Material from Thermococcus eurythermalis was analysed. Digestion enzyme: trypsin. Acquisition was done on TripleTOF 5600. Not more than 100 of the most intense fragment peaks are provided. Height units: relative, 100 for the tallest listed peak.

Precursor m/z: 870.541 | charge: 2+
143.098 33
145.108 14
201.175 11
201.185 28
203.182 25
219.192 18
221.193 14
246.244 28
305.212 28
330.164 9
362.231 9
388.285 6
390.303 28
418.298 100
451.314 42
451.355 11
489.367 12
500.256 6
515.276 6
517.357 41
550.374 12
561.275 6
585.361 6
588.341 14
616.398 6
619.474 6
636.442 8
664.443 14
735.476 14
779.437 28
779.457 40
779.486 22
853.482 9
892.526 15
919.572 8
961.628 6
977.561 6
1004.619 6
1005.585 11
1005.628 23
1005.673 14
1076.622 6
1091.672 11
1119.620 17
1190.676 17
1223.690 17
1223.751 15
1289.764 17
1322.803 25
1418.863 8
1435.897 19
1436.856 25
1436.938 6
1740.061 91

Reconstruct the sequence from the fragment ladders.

At charge 2+, a precursor m/z of 870.541 gives a neutral mass of 1739.067 Da.

Start at 19.018 (water plus a proton) and follow the y series from the C-terminus:
y1 451.314: +432.296 = K(+304.21)
y2 550.374: +99.060 = V
y 961.628: +411.254 = residues not identified by this step
y 1322.803: +361.175 = residues not identified by this step
Difference between MH+ and the last y ion: 417.27 = L/I with the terminal +304.21

b series | from N-terminus | start H+ (1.007):
b1 418.298: +417.291 = L/I with the terminal +304.21
b2 517.357: +99.059 = V
b3 664.443: +147.086 = F
b4 779.457: +115.014 = D
b5 892.526: +113.069 = L/I
b6 1005.628: +113.102 = L/I
b 1289.764: +284.136 = possibly F + H (order not shown)
From the end of the b ladder to the whole peptide (MH+, less water): 432.30 = K(+304.21)

b 1005.628 plus y 550.374 differs from the neutral mass plus two protons by 185.08 = possibly A + N, or G + Q (order not shown)

Putting the steps together: (+304.21)-LVFDLL<185.08>VK(+304.21). This is not a full sequence. Mass does not tell L from I, so L stands for either.

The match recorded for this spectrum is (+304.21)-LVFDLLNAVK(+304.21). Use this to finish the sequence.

185.08 Da is NA, whose residues add up to 185.080.
The whole peptide comes to 1739.081 Da, against 1739.067 measured.

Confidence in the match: 0.99
Labelled peaks: y1 +K(+304.21) = 451.314, y2 +V = 550.374, y4 +NA = 735.476, y6 +LL = 961.628, y7 +D = 1076.622, y8 +F = 1223.751, y9 +V = 1322.803, b1 +(+304.21)-L = 418.298, b2 +V = 517.357, b3 +F = 664.443, b4 +D = 779.457, b5 +L = 892.526, b6 +L = 1005.628, b7 +N = 1119.620, b8 +A = 1190.676, b9 +V = 1289.764, a1 = 390.303, a2 = 489.367, a3 = 636.442, a7 = 1091.672, prec = 1740.061, tag ion = 305.212